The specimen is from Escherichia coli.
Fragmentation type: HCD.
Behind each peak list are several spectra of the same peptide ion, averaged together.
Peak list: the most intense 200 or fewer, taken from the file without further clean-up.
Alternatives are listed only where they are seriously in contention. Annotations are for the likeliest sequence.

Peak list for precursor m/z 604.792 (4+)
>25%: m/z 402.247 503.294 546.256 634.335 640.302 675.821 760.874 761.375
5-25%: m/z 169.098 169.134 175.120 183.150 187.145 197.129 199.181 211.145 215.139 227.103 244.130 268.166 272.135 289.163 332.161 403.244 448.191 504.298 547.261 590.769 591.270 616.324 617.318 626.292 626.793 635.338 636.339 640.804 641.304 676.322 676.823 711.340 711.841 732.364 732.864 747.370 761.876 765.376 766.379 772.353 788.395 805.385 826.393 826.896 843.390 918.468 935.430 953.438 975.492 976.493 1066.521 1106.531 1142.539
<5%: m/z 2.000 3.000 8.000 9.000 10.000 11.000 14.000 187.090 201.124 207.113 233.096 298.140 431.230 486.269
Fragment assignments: 175.12 = y1 | 289.16 = y2 | 402.25 = y3 | 503.29 = y4 | 634.34 = y5 | 765.38 = y6 | 953.44 = y8 | 1066.52 = y9 | 197.13 = b2 | 268.17 = b3 | 431.23 = b4 | 546.26 = b5 | 772.35 = b7 | 843.39 = b8 | 1142.54 = b11 | 640.30 = b12(2+) | 675.82 = b13(2+) | 732.36 = b14(2+) | 760.87 = b15(2+) | 826.39 = b16(2+) | 272.14 = y2-NH3 | 486.27 = y4-NH3 | 616.32 = y5-H2O | 747.37 = y6-H2O | 935.43 = y8-H2O | 169.13 = a2 | 169.10 = internal PA | 187.15 = internal TL-CO | 215.14 = internal TL | 227.10 = internal PE | 233.10 = internal MT | 298.14 = internal PEA | 332.16 = internal PAY | 403.24 = y3+i | 504.30 = y4+i | 547.26 = b5+i | 617.32 = y5-H2O+i | 635.34 = y5+i | 636.34 = y5+2i | 640.80 = b12(2+)+i | 641.30 = b12(2+)+2i | 676.32 = b13(2+)+i | 676.82 = b13(2+)+2i | 732.86 = b14(2+)+i | 761.38 = b15(2+)+i | 761.88 = b15(2+)+2i | 766.38 = y6+i | 826.90 = b16(2+)+i
ID: VPAYDPEAVAEHAIGMMMTLNR
Est. probability: 99%
PTMs: none | Formula: C104H166N28O32S3 | Monoisotopic mass: 2415.1385 Da | Source protein: D-lactate dehydrogenase (ldhA, P52643) | Position in protein: 97-118 | Taxon: Escherichia coli